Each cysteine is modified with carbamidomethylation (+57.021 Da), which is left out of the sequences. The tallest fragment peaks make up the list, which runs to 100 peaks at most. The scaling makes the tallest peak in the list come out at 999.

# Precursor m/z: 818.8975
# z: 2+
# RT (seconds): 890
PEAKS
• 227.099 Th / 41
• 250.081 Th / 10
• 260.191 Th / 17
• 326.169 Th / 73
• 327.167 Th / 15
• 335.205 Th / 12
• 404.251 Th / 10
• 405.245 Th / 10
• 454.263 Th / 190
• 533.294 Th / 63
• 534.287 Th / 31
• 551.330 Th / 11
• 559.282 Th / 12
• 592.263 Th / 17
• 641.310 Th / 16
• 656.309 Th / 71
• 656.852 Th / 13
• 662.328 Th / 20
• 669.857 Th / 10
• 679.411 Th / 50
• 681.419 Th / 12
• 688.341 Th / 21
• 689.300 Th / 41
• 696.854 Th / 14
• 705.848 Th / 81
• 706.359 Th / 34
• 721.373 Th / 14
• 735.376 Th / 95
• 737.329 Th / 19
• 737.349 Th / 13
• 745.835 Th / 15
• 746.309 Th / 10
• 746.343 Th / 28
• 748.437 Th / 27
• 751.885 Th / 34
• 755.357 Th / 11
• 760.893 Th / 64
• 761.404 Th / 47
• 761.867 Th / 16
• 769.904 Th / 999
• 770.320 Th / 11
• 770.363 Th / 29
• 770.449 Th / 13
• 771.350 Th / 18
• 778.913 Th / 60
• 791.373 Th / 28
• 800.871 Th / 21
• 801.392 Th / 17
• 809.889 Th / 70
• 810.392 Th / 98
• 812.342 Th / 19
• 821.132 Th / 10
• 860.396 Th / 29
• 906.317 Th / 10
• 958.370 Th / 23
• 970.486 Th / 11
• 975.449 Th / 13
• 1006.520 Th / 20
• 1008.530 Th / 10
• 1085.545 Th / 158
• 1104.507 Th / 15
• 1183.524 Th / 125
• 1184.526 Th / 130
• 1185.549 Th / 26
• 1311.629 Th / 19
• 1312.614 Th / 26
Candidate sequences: {"PEVKPKS(+79.97)EEEGSLK": "near certain, 99%"}
Mods: phosphorylation on S7
Mass error: +2.9 ppm
Explained intensity: 78%
Taxon: Homo sapiens
Precursor neutral mass: 1635.780 Da
Peak labels: 769.904 is parent-H3PO4++; 454.263 is b4; 1085.545 is y10-H3PO4; 1184.526 is y10 isotope; 1183.524 is y10; 810.392 is parent-NH3++; 705.848 is y12++; 326.169 is b3; 656.309 is y11++; 809.889 is parent-H2O++; 533.294 is y5; 679.411 is b6; 227.099 is b2; 689.300 is b12++; 534.287 is b5-NH3; 770.363 is y13++; 860.396 is y8-H3PO4; 791.373 is y7; 748.437 is b7-H3PO4; 958.370 is y8; 662.328 is y6; 1006.520 is b9-H3PO4; 737.329 is b13-NH3++; 1311.629 is y11; 260.191 is y2; 592.263 is y10++; 761.867 is y13-NH3++; 745.835 is b13++; 1104.507 is b9; 696.854 is b13-H3PO4++; 721.373 is y13-H3PO4++; 975.449 is b8; 656.852 is y12-H3PO4++; 404.251 is y4

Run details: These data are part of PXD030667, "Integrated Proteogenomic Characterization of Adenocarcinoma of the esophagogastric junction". Sample origin: Homo sapiens. Proteins were proteolysed with trypsin. Measured on autoflex.